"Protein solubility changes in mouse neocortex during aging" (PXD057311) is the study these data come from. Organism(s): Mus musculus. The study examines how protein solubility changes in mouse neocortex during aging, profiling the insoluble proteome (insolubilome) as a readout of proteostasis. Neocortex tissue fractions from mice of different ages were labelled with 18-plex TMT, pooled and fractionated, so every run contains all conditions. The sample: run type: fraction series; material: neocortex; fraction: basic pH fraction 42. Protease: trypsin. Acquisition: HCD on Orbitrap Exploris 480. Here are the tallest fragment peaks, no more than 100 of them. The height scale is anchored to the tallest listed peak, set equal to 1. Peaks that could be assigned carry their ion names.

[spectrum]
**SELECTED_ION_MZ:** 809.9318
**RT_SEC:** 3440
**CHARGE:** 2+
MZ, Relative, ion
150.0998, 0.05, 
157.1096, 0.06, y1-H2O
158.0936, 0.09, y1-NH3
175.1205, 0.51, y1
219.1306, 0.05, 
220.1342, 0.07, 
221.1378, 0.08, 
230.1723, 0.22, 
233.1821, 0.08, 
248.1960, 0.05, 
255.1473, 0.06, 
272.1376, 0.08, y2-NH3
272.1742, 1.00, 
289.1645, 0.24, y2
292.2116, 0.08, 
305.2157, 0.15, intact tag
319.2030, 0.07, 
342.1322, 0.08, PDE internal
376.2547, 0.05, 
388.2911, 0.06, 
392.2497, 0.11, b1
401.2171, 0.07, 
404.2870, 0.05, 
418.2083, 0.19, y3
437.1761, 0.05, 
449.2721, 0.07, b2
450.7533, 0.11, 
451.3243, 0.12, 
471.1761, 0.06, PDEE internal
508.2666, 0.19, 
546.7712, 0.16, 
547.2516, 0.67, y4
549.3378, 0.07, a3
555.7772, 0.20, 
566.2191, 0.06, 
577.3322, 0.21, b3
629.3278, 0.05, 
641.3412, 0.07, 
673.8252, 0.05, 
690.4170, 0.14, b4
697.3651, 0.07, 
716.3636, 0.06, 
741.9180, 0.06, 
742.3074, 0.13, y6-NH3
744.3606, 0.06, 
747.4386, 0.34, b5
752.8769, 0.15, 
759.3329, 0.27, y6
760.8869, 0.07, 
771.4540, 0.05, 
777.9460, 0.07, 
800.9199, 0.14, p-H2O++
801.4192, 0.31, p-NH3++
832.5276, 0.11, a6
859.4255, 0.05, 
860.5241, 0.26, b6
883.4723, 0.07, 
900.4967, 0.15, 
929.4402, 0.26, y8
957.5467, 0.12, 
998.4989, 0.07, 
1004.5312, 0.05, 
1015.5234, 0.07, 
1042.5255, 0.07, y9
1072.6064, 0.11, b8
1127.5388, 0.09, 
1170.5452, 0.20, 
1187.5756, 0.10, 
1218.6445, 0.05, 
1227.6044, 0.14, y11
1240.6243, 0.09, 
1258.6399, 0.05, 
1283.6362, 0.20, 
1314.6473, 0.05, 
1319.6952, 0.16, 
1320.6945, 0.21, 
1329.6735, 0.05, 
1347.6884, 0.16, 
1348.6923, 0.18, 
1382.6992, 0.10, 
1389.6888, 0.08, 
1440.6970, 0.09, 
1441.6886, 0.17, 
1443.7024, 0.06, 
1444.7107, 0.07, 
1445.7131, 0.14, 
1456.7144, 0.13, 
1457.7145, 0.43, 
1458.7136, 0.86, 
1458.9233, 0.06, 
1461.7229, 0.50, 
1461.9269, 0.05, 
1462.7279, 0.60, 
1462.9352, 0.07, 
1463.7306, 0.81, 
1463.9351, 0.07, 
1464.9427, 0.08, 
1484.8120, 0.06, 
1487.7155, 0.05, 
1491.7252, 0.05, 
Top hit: (tmtpro)-SGQLGLPDEENR
How sure: 0.99
Molecular formula: C61[13C]7H112N18[15N]2O25; Calculated monoisotopic mass: 1617.8283 Da; Matched intensity: 32%; Backbone bonds with an ion: 10 of 11; From protein: Secretogranin-2 (Scg2, Q03517); Species: Mus musculus